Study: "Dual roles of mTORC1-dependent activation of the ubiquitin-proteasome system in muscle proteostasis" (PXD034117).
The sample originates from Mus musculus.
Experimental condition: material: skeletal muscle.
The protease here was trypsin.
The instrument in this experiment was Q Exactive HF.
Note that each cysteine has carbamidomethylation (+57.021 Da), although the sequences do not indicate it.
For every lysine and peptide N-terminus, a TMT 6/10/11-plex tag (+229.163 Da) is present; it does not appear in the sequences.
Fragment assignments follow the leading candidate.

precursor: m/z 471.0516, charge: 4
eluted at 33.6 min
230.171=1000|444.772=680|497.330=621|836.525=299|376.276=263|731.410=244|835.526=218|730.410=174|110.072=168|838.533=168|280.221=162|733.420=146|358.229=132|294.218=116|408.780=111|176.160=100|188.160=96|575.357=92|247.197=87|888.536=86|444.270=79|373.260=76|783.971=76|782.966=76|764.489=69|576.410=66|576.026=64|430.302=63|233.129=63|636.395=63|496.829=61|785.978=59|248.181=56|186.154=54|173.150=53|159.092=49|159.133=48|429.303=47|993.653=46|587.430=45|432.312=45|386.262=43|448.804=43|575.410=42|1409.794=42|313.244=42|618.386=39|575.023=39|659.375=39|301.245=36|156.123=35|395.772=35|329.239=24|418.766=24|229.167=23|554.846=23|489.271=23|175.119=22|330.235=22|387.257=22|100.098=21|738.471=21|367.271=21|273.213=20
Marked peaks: immonium W at 159.092; intact tag at 230.171; b1++ at 294.218; y2++ at 367.271; y1+ at 376.276; b2++ at 387.257; b3++ at 444.772; y3++ at 448.804; y4++ at 497.330; y5++ at 554.846; b1+ at 587.430; internal-PYK at 618.386; b3+ at 888.536; y4+ at 993.653
Interpretation: KWDPYKK
Match probability: 0.99
Next best: none in contention
Modifications: only the fixed ones; Elemental formula: C79[13C]16H149N15[15N]4O19; Explained intensity: 44%; Bond coverage: 6 of 6; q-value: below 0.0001; From protein: Fibrinogen beta chain (Fgb, Q8K0E8); Residues: 285-291; Organism: Mus musculus; Stretches of unproven order: none